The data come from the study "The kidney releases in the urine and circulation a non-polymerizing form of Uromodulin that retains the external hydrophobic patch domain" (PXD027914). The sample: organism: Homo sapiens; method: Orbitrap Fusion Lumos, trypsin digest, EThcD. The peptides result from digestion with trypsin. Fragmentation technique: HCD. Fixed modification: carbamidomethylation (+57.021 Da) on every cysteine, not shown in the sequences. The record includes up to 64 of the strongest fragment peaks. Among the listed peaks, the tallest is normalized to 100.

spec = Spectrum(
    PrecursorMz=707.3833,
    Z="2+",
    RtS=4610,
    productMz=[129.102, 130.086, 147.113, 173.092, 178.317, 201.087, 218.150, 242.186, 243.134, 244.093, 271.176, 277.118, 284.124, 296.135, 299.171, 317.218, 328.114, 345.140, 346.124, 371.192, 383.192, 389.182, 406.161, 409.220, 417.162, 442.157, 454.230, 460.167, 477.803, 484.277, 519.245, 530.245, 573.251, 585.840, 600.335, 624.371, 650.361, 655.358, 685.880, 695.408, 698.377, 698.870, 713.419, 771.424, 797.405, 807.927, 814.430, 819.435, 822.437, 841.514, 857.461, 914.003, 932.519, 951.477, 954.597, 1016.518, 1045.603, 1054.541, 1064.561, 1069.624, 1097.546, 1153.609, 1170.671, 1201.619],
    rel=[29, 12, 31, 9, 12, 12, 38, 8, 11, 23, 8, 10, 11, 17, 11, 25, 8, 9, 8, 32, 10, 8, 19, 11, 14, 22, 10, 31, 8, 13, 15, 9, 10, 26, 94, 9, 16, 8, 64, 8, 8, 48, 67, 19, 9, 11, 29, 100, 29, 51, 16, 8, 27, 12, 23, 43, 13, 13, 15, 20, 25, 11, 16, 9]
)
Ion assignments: 147.113 = y1 +K, 218.150 = y2 +A, 317.218 = y3 +V, 600.335 = y6 +PAD, 713.419 = y7 +L, 841.514 = y8 +K, 954.597 = y9 +L, 477.803 = y9^2+, 1069.624 = y10 +D, 1170.671 = y11 +T, 585.840 = y11^2+, 650.361 = y12^2+ +E, 244.093 = b2 +[Carbamyl]-AE, 345.140 = b3 +T, 460.167 = b4 +D, 573.251 = b5 +L, 814.430 = b7 +KL, 1097.546 = b10 +PAD, 129.102 = y1-18, 130.086 = y1-17, 695.408 = y7-18, 442.157 = b4-18, 797.405 = b7-17, 698.377 = parent-18^2+, 698.870 = parent-17^2+, 242.186 = internal LK, 284.124 = internal PAD, 328.114 = internal ETD-18, 346.124 = internal ETD, 383.192 = internal PADV, 454.230 = internal PADVA
Plausible peptides:
1. [Carbamyl]-AETDLKLPADVAK, probability 90%
Modifications: carbamylation on the N-terminus | Molecular formula: C61H104N16O22 | Calculated mass: 1412.7511 Da | Precursor error: +0.7 ppm | Matched intensity: 54% | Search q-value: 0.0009 | Stretches of unproven order: P8-D10